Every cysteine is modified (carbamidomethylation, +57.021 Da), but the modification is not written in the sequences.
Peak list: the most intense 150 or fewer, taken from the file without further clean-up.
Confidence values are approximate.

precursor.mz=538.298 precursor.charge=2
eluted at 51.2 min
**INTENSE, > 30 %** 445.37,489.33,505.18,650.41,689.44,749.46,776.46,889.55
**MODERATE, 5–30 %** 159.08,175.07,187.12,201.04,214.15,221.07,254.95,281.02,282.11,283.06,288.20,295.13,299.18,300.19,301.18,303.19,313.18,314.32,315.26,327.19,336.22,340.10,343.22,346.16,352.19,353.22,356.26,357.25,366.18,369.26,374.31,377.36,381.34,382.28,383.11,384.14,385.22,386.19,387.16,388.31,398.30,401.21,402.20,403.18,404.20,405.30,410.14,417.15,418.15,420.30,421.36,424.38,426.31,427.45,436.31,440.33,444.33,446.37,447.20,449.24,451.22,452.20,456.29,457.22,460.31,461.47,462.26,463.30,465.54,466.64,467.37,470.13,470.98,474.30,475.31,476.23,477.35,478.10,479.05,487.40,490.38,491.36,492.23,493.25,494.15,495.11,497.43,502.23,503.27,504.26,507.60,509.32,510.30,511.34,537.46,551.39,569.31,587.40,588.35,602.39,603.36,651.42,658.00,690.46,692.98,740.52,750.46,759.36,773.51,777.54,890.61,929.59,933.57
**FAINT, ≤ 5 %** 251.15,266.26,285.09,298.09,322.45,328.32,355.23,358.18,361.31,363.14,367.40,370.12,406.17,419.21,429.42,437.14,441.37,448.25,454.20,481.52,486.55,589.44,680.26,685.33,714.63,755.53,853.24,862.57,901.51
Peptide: SVISSLWQR
Conf.: 99%
Calculated monoisotopic mass: 1074.5822 Da
Matched intensity: 33%
Bond coverage: 7 of 8
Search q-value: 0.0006
Measured neutral mass: 1074.581 Da
Order not fixed by the main ion series: S1-V2
Matched peaks: 445.37 y7^2+, 776.46 y6, 889.55 y7, 489.33 y3, 689.44 y5, 602.39 y4, 777.54 y6 M+1, 569.31 b6-H2O, 187.12 b2, 890.61 y7 M+1, 690.46 y5 M+1, 587.40 b6, 303.19 y2, 300.19 b3, 490.38 y3 M+1, 474.30 b5, 456.29 b5-H2O, 369.26 b4-H2O, 603.36 y4 M+1, 588.35 b6 M+1, 773.51 b7, 901.51 b8

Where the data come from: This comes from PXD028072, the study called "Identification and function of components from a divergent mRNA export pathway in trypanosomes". The biological source of the sample is Trypanosoma cruzi Dm28c. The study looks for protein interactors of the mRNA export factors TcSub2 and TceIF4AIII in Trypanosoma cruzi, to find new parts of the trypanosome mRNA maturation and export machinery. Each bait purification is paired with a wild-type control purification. Conditions of this sample: strain: Dm28c; genotype: wild type. Digestion enzyme: trypsin. Instrument used: LTQ Orbitrap XL ETD. Expect fragment mass errors of up to 0.5 m/z.